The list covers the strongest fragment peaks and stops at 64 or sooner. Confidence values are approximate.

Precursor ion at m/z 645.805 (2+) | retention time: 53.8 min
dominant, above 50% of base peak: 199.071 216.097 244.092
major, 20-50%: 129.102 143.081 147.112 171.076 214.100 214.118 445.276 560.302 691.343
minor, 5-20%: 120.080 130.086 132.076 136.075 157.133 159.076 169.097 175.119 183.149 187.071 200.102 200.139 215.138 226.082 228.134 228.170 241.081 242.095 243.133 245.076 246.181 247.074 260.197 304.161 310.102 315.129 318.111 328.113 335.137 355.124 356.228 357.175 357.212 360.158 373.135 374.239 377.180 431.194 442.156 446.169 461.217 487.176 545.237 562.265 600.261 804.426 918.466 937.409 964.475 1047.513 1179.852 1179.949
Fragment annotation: {"147.112": "y1", "246.181": "y2", "374.239": "y3", "445.276": "y4", "560.302": "y5", "691.343": "y6", "804.426": "y7", "918.466": "y8", "1047.513": "y9", "244.092": "b2", "373.135": "b3", "487.176": "b4", "600.261": "b5", "129.102": "y1-H2O", "130.086": "y1-NH3", "228.170": "y2-H2O", "356.228": "y3-H2O", "357.212": "y3-NH3", "226.082": "b2-H2O", "355.124": "b3-H2O", "216.097": "a2", "159.076": "internal DA-CO", "187.071": "internal DA", "200.102": "internal AQ", "200.139": "internal NL-CO", "228.134": "internal NL", "247.074": "internal MD", "315.129": "internal DAQ", "318.111": "internal MDA", "357.175": "internal ENL", "360.158": "internal LMD", "431.194": "internal LMDA", "446.169": "internal MDAQ"}
Proposed peptide: (cam)-GEENLMDAQVK
Assignment confidence: 0.70
Measured neutral mass: 1289.595 Da

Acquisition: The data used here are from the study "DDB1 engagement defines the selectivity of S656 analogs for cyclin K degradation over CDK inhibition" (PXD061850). The sample material stems from Homo sapiens. Experimental condition: strain: OCI-AML5; material: cells. Enzymatic digestion was performed using trypsin. Instrument and fragmentation method: Q Exactive HF, HCD.